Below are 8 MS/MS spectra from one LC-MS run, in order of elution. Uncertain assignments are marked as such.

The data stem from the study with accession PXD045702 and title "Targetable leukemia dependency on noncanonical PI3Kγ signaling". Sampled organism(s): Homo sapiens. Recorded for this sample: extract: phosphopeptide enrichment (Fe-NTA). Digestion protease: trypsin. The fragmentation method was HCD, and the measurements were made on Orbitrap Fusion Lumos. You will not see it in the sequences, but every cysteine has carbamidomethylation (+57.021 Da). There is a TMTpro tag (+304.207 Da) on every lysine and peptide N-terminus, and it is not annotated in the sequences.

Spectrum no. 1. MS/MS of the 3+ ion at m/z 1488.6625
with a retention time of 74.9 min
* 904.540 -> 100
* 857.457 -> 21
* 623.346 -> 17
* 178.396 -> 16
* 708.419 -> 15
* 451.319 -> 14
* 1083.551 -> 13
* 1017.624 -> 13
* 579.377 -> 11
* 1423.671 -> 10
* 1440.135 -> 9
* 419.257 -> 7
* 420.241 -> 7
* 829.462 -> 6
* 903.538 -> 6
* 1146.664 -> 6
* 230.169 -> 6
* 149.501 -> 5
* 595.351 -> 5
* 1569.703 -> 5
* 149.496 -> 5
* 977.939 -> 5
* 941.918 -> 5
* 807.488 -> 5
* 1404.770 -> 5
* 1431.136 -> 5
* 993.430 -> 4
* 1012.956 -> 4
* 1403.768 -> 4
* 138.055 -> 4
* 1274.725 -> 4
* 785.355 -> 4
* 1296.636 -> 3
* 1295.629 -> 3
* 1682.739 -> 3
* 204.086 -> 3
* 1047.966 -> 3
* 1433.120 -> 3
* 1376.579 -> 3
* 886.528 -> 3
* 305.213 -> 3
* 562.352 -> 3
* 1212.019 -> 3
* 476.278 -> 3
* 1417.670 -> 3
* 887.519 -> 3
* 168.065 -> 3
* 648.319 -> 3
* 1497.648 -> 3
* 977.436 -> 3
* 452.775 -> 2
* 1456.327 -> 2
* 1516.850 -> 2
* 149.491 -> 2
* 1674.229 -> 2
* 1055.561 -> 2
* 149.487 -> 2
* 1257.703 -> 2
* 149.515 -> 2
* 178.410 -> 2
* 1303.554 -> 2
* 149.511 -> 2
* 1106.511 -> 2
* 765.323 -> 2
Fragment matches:
451.32  y1
579.38  y2
708.42  y3
807.49  y4
904.54  y5
452.78  y5^2
1017.62  y6
1146.66  y7
1274.73  y8
1403.77  y9
1516.85  y10
419.26  b1
476.28  b2
623.35  b3
857.46  b5
1083.55  b7
1295.63  b9
648.32  b9^2
1569.70  b11
785.36  b11^2
941.92  b14^2
977.44  b15^2
1012.96  b16^2
562.35  y2-17
886.53  y5-18
887.52  y5-17
1257.70  y8-17
1047.97  b17-17^2
595.35  a3
829.46  a5
1055.56  a7
305.21  intact tag
977.94  b15^2 13C
1296.64  b9 13C
1404.77  y9 13C
Peptide candidates:
1) NGFPHPEPDCNPSEAASEES[+79.9663]NS[+79.9663]EIEQEIPVEQK picked at isotope +1 - weak
2) NGFPHPEPDCNPSEAAS[+79.9663]EES[+79.9663]NSEIEQEIPVEQK picked at isotope +1 - very weak
3) NGFPHPEPDCNPSEAAS[+79.9663]EESNS[+79.9663]EIEQEIPVEQK picked at isotope +1 - very weak
Taxon: Homo sapiens
Observed mass: 4462.966 Da (M+1 peak)

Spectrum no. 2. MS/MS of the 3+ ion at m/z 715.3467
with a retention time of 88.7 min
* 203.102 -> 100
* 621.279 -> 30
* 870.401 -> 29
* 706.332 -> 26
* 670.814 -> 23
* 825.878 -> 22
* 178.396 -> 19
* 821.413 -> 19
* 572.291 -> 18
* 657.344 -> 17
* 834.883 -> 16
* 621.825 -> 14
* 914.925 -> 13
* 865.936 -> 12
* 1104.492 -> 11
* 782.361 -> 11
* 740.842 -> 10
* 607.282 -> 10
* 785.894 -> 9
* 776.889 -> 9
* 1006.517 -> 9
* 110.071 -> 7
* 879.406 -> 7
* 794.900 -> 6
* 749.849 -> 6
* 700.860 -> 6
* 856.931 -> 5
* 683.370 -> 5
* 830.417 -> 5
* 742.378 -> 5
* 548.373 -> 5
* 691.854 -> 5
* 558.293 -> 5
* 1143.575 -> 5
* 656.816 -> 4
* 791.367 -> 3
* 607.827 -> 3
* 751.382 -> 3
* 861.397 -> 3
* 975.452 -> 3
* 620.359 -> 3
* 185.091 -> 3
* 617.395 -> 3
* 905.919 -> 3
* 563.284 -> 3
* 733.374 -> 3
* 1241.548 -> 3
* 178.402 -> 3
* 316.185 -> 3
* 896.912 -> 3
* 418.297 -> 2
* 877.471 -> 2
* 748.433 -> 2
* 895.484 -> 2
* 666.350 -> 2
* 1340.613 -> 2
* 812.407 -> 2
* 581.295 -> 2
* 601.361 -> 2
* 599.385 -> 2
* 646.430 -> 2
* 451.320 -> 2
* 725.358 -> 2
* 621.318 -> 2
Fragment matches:
203.10  y2
316.19  y3
733.37  y8
418.30  b1
975.45  b5
1104.49  b6
1241.55  b7
621.28  b7^2
1340.61  b8
670.81  b8^2
706.33  b9^2
749.85  b10^2
879.41  b13^2
914.93  b14^2
185.09  y2-18
601.36  b3-98
748.43  b4-98
877.47  b5-98
1006.52  b6-98
1143.58  b7-98
572.29  b7-98^2
621.83  b8-98^2
657.34  b9-98^2
700.86  b10-98^2
740.84  b10-18^2
751.38  b11-98^2
791.37  b11-18^2
794.90  b12-98^2
834.88  b12-18^2
830.42  b13-98^2
870.40  b13-18^2
865.94  b14-98^2
905.92  b14-18^2
110.07  imm H
Peptide candidates:
1) INS[+79.9663]FEEHVASTSAALPS - very strong
Mass error: +1.1 ppm
Matched intensity: 70%
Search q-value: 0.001
Taxon: Homo sapiens
Observed mass: 2143.018 Da
Order taken from the database: N2-E5, T11-A13, P16-S17

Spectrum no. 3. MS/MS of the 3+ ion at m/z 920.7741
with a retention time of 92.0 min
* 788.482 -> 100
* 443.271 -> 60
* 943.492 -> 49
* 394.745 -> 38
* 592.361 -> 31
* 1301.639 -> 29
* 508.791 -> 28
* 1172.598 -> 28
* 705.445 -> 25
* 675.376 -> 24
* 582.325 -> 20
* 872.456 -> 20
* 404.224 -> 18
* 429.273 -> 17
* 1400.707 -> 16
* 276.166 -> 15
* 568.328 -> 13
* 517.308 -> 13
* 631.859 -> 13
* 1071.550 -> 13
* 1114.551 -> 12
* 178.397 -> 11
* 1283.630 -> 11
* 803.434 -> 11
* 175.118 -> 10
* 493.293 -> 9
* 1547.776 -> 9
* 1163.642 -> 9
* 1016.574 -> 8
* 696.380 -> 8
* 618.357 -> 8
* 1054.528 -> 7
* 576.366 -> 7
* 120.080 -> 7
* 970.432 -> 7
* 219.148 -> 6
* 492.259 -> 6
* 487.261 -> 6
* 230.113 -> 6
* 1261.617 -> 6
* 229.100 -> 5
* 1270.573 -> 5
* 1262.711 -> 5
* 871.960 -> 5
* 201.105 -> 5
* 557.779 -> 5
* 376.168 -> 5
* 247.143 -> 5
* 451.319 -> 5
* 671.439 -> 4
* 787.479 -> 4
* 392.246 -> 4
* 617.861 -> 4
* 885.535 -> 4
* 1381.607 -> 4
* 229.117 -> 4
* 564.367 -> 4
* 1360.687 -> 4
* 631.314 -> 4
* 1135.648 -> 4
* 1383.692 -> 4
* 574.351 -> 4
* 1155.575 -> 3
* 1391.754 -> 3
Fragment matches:
175.12  y1
276.17  y2
404.22  y3
517.31  y4
618.36  y5
675.38  y6
803.43  y7
970.43  y8
1270.57  y11
392.25  b1
493.29  b2
592.36  b3
705.45  b4
1114.55  b7
1261.62  b8
1360.69  b9
872.46  y8-98
943.49  y9-98
1071.55  y10-98
1172.60  y11-98
1301.64  y12-98
1381.61  y12-18
1400.71  y13-98
1547.78  y14-98
574.35  b3-18
788.48  b5-98
885.54  b6-98
1016.57  b7-98
1163.64  b8-98
1262.71  b9-98
1391.75  b10-98
564.37  a3
201.11  internal-PM-28
219.15  internal-FV-28
229.10  internal-PM
229.12  internal-VE
230.11  internal-TQ
247.14  internal-FV
376.17  internal-PMF
120.08  imm F
Peptide candidates:
1) STVLT[+79.9663]PMFVETQAS[+79.9663]QGTLQTR picked at isotope +1 - very strong
Matched intensity: 66%
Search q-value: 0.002
Taxon: Homo sapiens
Observed mass: 2759.300 Da (M+1 peak)
Order taken from the database: T5-M7, T11-A13

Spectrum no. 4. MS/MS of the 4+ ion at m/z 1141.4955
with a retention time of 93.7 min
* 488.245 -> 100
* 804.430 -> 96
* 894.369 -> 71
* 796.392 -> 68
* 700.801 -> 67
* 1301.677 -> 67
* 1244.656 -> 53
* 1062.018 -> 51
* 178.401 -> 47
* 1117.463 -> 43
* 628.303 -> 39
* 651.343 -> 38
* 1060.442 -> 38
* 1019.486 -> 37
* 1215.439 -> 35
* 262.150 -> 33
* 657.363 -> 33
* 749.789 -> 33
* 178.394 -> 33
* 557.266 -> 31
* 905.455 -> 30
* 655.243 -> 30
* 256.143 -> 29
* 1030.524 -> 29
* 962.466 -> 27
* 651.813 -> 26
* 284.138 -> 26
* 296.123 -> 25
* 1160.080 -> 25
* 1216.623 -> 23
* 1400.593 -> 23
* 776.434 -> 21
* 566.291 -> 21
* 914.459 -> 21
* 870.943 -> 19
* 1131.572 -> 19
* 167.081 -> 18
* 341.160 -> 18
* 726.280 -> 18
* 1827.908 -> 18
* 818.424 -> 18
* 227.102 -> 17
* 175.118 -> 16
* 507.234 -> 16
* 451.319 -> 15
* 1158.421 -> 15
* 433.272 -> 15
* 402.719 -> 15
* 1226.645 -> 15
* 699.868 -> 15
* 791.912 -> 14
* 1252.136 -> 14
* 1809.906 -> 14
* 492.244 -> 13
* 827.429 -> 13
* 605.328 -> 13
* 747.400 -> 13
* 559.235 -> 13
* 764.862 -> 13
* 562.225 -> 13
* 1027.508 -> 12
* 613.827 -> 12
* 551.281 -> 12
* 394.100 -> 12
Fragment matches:
175.12  y1
262.15  y2
488.25  y4
655.24  y5
726.28  y6
894.37  y8
1158.42  y10
1215.44  y11
749.79  y13^2
433.27  b1
657.36  b3
804.43  b4
402.72  b4^2
1030.52  b6
1131.57  b7
566.29  b7^2
1244.66  b8
1301.68  b9
651.34  b9^2
699.87  b10^2
791.91  b12^2
827.43  b13^2
870.94  b14^2
1827.91  b15
914.46  b15^2
1027.51  b17^2
557.27  y5-98
628.30  y6-98
796.39  y8-98
1060.44  y10-98
1117.46  y11-98
559.24  y11-98^2
1400.59  y13-98
700.80  y13-98^2
1226.65  b8-18
613.83  b8-18^2
818.42  b13-18^2
1809.91  b15-18
905.46  b15-18^2
1062.02  b18-98^2
1160.08  b20-98^2
1216.62  b21-98^2
1252.14  b22-98^2
776.43  a4
227.10  internal-PE
256.14  internal-PW-28
284.14  internal-PW
341.16  internal-PWG
394.10  internal-PES[+79.9663]
Peptide candidates:
1) QSHFPETLGPPSASSPES[+79.9663]PVLAAS[+79.9663]PEPWGPS[+79.9663]PAAS[+79.9663]PESR - strong
2) QSHFPETLGPPSASS[+79.9663]PESPVLAAS[+79.9663]PEPWGPS[+79.9663]PAAS[+79.9663]PESR - very weak
Mass error: +1.0 ppm
Matched intensity: 82%
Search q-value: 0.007
Taxon: Homo sapiens
Observed mass: 4561.953 Da
Order taken from the database: S2-H3, P5-E6, P11-S12, P16-E17, S18-E26, P27-W28, P30-S31, P32-A33, P36-E37

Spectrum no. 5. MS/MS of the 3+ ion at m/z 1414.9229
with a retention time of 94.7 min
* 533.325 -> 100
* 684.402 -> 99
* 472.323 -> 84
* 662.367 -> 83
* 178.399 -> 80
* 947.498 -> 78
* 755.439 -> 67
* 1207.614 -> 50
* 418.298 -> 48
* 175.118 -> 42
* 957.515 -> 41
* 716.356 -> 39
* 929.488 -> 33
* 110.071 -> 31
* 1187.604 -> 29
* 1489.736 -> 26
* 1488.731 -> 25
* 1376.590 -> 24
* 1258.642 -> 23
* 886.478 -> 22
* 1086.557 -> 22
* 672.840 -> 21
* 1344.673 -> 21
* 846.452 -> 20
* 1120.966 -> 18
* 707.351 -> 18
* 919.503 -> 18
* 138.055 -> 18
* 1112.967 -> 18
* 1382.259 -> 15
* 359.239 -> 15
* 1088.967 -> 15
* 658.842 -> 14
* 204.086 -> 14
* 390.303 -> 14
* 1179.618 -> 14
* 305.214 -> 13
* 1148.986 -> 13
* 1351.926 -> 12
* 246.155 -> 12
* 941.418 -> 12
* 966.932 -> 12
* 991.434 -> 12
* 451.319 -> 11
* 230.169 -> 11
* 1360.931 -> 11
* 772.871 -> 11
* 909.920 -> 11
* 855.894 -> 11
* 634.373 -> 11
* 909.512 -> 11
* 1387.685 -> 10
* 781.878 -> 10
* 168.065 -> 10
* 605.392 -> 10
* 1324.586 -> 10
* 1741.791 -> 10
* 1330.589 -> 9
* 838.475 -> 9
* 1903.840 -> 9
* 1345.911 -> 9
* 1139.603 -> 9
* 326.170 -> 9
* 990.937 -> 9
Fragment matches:
175.12  y1
246.16  y2
359.24  y3
472.32  y4
684.40  y6
755.44  y7
886.48  y8
957.52  y9
1086.56  y10
1187.60  y11
1258.64  y12
1387.69  y13
1488.73  y14
418.30  b1
533.33  b2
662.37  b3
846.45  b5
947.50  b6
1207.61  b8
1344.67  b9
672.84  b9^2
716.36  b10^2
781.88  b11^2
941.42  b14^2
1120.97  b17^2
1903.84  y18-98
929.49  b6-18
707.35  b10-18^2
772.87  b11-18^2
390.30  a1
634.37  a3
919.50  a6
1179.62  a8
326.17  internal-PDI
110.07  imm H
305.21  intact tag
1489.74  y14 13C
Peptide candidates:
1) IDEPSTPYHSMM[+15.9949]GDDEDACS[+79.9663]DTEATEAMAPDILAR picked at isotope +1 - strong
2) IDEPSTPYHSM[+15.9949]MGDDEDACS[+79.9663]DTEATEAMAPDILAR picked at isotope +1 - very weak
Matched intensity: 75%
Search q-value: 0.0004
Taxon: Homo sapiens
Observed mass: 4241.747 Da (M+1 peak)
Order taken from the database: P4-S5, P7-Y8, M12-D14, D15-D17, A18-D21, P30-D31

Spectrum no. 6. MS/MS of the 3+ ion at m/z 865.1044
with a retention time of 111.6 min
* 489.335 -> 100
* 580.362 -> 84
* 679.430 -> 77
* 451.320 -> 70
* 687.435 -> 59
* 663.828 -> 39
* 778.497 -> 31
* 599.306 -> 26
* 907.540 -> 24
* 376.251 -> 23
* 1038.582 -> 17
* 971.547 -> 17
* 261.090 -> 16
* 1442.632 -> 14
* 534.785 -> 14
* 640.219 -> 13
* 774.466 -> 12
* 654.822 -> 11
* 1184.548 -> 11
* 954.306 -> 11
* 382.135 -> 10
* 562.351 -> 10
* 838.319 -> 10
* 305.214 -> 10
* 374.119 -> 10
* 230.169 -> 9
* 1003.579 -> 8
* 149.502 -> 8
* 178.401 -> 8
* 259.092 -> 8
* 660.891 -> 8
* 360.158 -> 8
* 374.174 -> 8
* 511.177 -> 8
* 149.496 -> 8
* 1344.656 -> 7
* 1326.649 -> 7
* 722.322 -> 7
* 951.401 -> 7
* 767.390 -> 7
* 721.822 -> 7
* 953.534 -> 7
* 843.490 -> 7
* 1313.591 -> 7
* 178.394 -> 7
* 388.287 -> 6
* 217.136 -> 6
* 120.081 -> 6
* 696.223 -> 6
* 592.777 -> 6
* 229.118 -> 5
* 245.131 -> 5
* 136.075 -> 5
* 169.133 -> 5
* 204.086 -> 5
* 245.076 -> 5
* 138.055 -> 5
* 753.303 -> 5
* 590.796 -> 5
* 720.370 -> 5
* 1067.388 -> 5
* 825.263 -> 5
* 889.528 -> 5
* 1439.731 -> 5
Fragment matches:
451.32  y1
580.36  y2
679.43  y3
778.50  y4
907.54  y5
1038.58  y6
376.25  b1
489.34  b2
687.44  b4
774.47  b5
1184.55  b8
1313.59  b9
1442.63  b10
562.35  y2-18
889.53  y5-18
843.49  b6-98
971.55  b7-98
1344.66  b10-98
217.14  internal-LM-28
229.12  internal-EV
245.08  internal-DE
245.13  internal-LM
259.09  internal-EE
261.09  internal-ME
360.16  internal-MEV
374.12  internal-DEE
374.17  internal-ELM
696.22  internal-PTSS[+79.9663]QD
305.21  intact tag
Peptide candidates:
1) ALPTSS[+79.9663]QDEELMEVVEK - very strong
Mass error: +0.9 ppm
Matched intensity: 68%
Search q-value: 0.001
Taxon: Homo sapiens
Observed mass: 2592.291 Da
Order taken from the database: P3-T4, S6-D8

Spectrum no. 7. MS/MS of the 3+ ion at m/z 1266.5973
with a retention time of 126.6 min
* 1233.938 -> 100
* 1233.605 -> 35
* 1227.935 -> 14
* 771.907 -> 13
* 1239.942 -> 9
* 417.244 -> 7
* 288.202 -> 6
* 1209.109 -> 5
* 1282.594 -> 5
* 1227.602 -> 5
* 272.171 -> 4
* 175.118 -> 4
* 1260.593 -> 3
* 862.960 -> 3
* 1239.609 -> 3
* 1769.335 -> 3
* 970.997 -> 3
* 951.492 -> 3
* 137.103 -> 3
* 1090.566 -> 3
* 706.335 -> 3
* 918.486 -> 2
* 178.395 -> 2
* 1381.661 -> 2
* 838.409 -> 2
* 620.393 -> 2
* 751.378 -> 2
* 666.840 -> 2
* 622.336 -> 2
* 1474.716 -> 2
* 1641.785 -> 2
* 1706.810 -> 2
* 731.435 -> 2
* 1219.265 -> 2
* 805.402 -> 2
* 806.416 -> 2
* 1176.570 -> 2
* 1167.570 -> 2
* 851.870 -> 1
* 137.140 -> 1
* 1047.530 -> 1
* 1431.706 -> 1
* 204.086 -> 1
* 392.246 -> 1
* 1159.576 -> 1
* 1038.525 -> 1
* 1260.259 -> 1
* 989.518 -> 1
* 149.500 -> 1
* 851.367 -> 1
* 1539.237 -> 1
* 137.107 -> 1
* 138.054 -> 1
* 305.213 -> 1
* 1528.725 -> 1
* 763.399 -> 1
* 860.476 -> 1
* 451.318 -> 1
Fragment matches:
175.12  y1
288.20  y2
417.24  y3
706.34  y6
805.40  y7
918.49  y8
1047.53  y9
1176.57  y10
666.84  y11^2
771.91  y13^2
392.25  b1
622.34  b3
751.38  b4
838.41  b5
951.49  b6
1038.53  b7
1167.57  b8
1282.59  b9
1381.66  b10
1528.73  b11
763.40  y13-17^2
806.42  y14-98^2
862.96  y15-98^2
971.00  y17-98^2
1159.58  y20-98^2
1209.11  y21-98^2
1474.72  y26-98^2
1539.24  y27-98^2
1641.79  b27-98^2
1233.61  precursor-98^3
1260.26  precursor-18^3
1260.59  precursor-17^3
305.21  intact tag
1233.94  precursor-98^3 13C
Peptide candidates:
1) STEESLSEDVFTESELS[+79.9663]PIREELVSSDELR picked at isotope +1 - very strong
Matched intensity: 77%
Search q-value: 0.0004
Taxon: Homo sapiens
Observed mass: 3796.770 Da (M+1 peak)
Order taken from the database: T2-E3, T12-S17, P18-I19, S25-D27

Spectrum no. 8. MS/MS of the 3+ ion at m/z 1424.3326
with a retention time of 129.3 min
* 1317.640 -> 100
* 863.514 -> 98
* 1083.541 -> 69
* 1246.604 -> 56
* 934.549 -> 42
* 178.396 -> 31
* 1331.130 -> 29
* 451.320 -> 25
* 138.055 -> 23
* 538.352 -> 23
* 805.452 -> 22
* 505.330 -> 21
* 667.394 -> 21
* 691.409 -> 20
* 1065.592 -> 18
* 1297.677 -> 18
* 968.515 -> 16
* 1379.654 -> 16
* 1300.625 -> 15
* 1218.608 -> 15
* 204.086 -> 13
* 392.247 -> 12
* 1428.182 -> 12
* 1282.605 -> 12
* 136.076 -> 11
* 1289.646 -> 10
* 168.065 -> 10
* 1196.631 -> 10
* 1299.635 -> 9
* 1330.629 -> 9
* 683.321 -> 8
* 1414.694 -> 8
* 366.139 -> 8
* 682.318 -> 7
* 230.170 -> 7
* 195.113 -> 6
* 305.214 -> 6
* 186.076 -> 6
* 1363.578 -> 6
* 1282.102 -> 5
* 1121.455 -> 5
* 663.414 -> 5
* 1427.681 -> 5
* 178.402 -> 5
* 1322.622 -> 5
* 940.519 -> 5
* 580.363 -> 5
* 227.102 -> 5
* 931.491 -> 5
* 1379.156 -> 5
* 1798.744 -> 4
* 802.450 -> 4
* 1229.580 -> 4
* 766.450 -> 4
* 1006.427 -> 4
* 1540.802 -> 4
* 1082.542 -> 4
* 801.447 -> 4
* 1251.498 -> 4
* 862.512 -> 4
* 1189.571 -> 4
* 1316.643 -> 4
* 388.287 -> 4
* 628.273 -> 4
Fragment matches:
451.32  y1
538.35  y2
667.39  y3
863.51  y5
934.55  y6
1065.59  y7
1196.63  y8
1297.68  y9
392.25  b1
505.33  b2
691.41  b3
805.45  b4
968.52  b5
1083.54  b6
1246.60  b7
1317.64  b8
1414.69  b9
1282.10  y20-98^2
1330.63  y21-98^2
1379.16  y22-98^2
1427.68  y23-98^2
1229.58  b7-17
1299.64  b8-18
1300.63  b8-17
663.41  a3
940.52  a5
1218.61  a7
1289.65  a8
195.11  internal-PP
227.10  internal-PE
628.27  internal-PEQCL
136.08  imm Y
305.21  intact tag
1282.61  y20-98^2 13C
1331.13  y21-98^2 13C
1379.65  y22-98^2 13C
1428.18  y23-98^2 13C
Peptide candidates:
1) SLWNYDYAPPPPPEQCLS[+79.9663]DDEITMMAPVESK picked at isotope +2 - very strong
Matched intensity: 80%
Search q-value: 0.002
Taxon: Homo sapiens
Observed mass: 4269.976 Da (M+2 peak)
Order taken from the database: P10-I22, P27-V28